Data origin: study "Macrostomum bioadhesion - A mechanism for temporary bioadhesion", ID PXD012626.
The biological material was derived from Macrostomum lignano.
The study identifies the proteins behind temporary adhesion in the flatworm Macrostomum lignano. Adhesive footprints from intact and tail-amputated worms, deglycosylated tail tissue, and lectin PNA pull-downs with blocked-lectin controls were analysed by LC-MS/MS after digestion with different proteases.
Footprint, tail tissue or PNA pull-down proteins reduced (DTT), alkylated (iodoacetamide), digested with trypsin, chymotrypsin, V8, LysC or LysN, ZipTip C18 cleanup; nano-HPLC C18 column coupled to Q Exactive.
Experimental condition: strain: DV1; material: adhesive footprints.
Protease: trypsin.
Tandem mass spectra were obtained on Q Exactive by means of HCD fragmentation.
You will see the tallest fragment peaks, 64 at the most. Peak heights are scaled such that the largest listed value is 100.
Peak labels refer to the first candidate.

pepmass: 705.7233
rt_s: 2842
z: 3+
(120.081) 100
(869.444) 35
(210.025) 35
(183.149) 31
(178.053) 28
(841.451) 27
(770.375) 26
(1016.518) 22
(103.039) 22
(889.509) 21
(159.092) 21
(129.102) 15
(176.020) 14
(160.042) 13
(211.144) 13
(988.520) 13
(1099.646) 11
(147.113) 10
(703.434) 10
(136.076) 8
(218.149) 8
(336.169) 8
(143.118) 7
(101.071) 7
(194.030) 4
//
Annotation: 120.081 = imm. F | 869.444 = b8 | 183.149 = int. PL-CO | 841.451 = a8 | 770.375 = b7 | 1016.518 = b9 | 889.509 = y8 | 159.092 = imm. W | 129.102 = a1 | 211.144 = int. PL | 988.520 = a9 | 1099.646 = y10 | 147.113 = y1 | 703.434 = y7 | 218.149 = y2
Peptide candidates: {"[+57.0215]-VRDEVGGVFPLWTTGLLAK": "30%"}